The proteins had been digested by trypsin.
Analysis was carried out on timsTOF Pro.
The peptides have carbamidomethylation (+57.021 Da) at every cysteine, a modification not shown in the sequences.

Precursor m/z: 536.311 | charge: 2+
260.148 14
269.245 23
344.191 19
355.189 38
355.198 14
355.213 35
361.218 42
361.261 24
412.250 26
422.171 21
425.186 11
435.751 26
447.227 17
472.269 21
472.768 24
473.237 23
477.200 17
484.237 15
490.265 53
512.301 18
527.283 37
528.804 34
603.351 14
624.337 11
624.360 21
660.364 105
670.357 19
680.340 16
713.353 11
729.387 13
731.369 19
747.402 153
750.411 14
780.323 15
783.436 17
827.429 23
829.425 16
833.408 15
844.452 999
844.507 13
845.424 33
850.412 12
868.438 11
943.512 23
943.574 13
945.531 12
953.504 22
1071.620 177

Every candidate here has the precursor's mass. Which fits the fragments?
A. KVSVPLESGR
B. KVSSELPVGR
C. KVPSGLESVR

C. Matched b and y ion counts: 3 for A, 3 for B and 9 for C.

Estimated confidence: 99%
Marked peaks: 361.22 = y3; 490.27 = y4; 603.35 = y5; 660.36 = y6; 747.40 = y7; 844.45 = y8; 943.51 = y9; 472.27 = y9 2+; 412.25 = b4; 344.19 = y3-NH3; 473.24 = y4-NH3; 729.39 = y7-H2O; 827.43 = y8-NH3; 1071.62 = parent; 355.20 = int PSGL; 484.24 = int PSGLE; 472.77 = y9 2+ isotope